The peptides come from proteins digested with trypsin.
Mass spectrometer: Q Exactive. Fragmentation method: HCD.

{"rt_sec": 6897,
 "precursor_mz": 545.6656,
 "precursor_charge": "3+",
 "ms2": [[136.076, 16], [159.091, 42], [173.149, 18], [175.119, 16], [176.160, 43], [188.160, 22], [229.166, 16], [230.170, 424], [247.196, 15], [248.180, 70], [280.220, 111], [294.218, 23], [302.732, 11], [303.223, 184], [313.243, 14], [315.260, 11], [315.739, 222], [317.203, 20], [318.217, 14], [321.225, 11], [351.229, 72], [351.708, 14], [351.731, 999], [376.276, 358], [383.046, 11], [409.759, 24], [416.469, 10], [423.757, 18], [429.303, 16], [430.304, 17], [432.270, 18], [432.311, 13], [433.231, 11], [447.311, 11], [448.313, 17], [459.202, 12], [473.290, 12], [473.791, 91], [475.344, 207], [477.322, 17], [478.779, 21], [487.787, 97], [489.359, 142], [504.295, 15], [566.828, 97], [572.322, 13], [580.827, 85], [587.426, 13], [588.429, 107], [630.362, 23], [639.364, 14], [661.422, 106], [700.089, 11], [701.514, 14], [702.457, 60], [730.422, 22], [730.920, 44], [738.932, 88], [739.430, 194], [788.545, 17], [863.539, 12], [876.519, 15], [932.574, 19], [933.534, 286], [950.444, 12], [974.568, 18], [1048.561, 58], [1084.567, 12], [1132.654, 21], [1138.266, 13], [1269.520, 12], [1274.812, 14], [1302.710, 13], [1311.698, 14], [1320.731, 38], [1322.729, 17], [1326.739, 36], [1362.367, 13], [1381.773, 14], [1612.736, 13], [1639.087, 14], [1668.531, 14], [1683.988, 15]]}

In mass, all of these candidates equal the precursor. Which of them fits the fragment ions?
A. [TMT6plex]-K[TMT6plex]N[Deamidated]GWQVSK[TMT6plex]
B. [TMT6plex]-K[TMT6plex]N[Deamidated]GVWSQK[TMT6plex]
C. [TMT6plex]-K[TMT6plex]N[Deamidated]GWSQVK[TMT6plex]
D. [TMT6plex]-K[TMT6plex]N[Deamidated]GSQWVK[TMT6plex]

Chosen: D ([TMT6plex]-K[TMT6plex]N[Deamidated]GSQWVK[TMT6plex]). b and y ions matched in the spectrum: 10 for A, 9 for B, 12 for C and 15 for D.

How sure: 0.99
Peak labels: 376.28 -> y1 | 475.34 -> y2 | 661.42 -> y3 | 876.52 -> y5 | 933.53 -> y6 | 1048.56 -> y7 | 587.43 -> b1 | 294.22 -> b1++ | 702.46 -> b2 | 351.73 -> b2++ | 423.76 -> b4++ | 974.57 -> b5 | 487.79 -> b5++ | 580.83 -> b6++ | 630.36 -> b7++ | 478.78 -> b5-H2O++ | 459.20 -> int(GSQW) | 159.09 -> imm. W | 230.17 -> tag ion